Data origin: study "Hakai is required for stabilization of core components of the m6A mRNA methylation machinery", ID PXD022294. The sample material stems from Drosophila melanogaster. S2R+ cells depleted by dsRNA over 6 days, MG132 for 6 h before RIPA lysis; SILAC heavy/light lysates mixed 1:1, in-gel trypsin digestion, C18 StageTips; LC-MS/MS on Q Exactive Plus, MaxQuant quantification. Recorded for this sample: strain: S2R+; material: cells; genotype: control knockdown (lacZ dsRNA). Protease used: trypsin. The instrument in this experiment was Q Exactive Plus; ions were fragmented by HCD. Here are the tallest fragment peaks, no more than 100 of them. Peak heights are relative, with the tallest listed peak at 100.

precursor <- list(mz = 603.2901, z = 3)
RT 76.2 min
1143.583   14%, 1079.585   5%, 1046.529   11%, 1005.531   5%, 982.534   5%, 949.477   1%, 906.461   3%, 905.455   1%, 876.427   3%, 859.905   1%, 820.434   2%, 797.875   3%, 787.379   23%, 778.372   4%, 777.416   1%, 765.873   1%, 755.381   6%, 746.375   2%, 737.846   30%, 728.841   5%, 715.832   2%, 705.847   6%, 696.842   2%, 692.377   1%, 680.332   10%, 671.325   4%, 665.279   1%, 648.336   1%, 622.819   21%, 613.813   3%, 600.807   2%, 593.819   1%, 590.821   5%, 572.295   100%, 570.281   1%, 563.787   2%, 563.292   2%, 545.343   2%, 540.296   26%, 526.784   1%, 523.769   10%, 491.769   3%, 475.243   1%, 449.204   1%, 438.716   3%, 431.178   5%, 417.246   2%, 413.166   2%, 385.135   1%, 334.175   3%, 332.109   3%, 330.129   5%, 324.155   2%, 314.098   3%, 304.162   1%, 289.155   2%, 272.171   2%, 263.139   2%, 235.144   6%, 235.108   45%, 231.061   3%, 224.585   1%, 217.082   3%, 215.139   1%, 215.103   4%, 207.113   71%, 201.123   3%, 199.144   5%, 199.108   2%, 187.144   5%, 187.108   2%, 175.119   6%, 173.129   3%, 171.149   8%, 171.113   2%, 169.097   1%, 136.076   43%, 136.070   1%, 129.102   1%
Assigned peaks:
Y immonium 136.076
internal-TP-CO 171.113
y(1) 175.119
internal-VD-CO 187.108
internal-TP 199.108
a(2) 207.113
internal-VD 215.103
internal-DT 217.082
internal-DD 231.061
b(2) 235.108
internal-YV-CO 235.144
internal-YV 263.139
y(2) 304.162
internal-DDT-H2O 314.098
internal-PPE 324.155
internal-VDD 330.129
internal-DDT 332.109
b(3) 334.175
y(3) 417.246
internal-VDDT 431.178
b(4) 449.204
y(7)++ 475.243
y(8)-CH4SO++ 491.769
y(8)++ 523.769
y(9)-CH4SO++ 540.296
y(4) 545.343
y(9)-H2O++ 563.292
y(9)-NH3++ 563.787
y(9)++ 572.295
y(10)-CH4SO++ 590.821
y(10)-H2O++ 613.813
y(10)++ 622.819
y(11)-CH4SO++ 648.336
b(6) 665.279
y(11)-H2O++ 671.325
y(11)++ 680.332
y(5) 692.377
y(12)-CH4SO++ 705.847
y(12)-H2O++ 728.841
y(12)++ 737.846
y(13)-CH4SO++ 755.381
y(13)-H2O++ 778.372
y(13)++ 787.379
y(6) 820.434
y(14)-H2O++ 859.905
y(7) 949.477
y(8)-CH4SO 982.534
y(8) 1046.529
y(9)-CH4SO 1079.585
y(9) 1143.583
Putative IDs:
- AYVDDTPPEQM(+15.99)KLER: very high, 99%
Elemental formula: C77H122N20O28S | Precursor mass error: +1.5 ppm | Intensity explained: 89% | Bond coverage: 13 of 14 | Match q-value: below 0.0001 | Source protein: Bifunctional glutamate/proline--tRNA ligase (GluProRS, P28668) | Protein positions: 295-309 | Species: Drosophila melanogaster | Order not fixed by the main ion series: A1-Y2